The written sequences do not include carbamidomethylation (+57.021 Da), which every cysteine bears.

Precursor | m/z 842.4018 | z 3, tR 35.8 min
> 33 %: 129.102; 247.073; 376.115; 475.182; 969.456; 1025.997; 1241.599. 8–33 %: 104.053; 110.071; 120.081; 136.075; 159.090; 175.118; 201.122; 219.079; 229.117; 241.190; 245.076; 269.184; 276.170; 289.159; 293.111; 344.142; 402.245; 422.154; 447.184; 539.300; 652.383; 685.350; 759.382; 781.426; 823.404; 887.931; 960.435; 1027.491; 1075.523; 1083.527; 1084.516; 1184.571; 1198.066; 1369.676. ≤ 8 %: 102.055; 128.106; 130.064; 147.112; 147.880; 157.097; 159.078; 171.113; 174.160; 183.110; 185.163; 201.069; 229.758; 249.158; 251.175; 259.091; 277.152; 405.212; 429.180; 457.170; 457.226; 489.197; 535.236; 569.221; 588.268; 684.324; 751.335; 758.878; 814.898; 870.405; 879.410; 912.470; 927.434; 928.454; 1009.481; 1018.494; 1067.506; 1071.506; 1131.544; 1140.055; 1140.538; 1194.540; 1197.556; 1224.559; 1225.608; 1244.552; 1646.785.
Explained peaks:
y1	175.118
y2	289.159
y3	402.245
y4	539.300
y5	652.383
y6	781.426
y7	912.470
y9	1083.527
y10	1184.571
y11	1241.599
y12	1369.676
y12++	685.350
y13++	758.878
y14++	823.404
y15++	887.931
y16++	969.456
y17++	1025.997
y18++	1075.523
y19++	1140.055
y20++	1197.556
b2	247.073
b3	376.115
b4	475.182
b5	588.268
b6	751.335
y8-NH3	1009.481
y11-NH3	1224.559
y14-NH3++	814.898
y15-NH3++	879.410
y19-NH3++	1131.544
b4-H2O	457.170
a2	219.079
int EV-CO	201.122
int EV	229.117
int DE	245.076
int IY-CO	249.158
int EE	259.091
int FK	276.170
int IY	277.152
int YE	293.111
int DEV	344.142
int EFK	405.212
int YEE	422.154
int DEVI	457.226
int IYEE	535.236
int YEEF	569.221
imm(E)	102.055
imm(M)	104.053
imm(H)	110.071
imm(F)	120.081
imm(Y)	136.075
y13++ isotope	759.382
y20++ isotope	1198.066
Best hit: MDEVIYEEFKGTGNMELHLNR
How sure: 99%
Modifications: none
Calculated mass: 2524.1726 Da
Precursor mass error: +4.3 ppm
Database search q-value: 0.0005
Organism: Vibrio cholerae

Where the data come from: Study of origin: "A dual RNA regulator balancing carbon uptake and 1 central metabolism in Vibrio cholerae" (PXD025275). Derived from Vibrio cholerae O1 biovar El Tor str. N16961. Sample conditions: material: cell lysate immunoprecipitate; genotype: wild type with SPA-tagged vcdP over-expression plasmid; treatment: anti-FLAG pull-down; medium: LB; time: mid-log phase. Proteins were proteolysed with trypsin. The spectra come from Q Exactive Plus, and fragmentation was by HCD.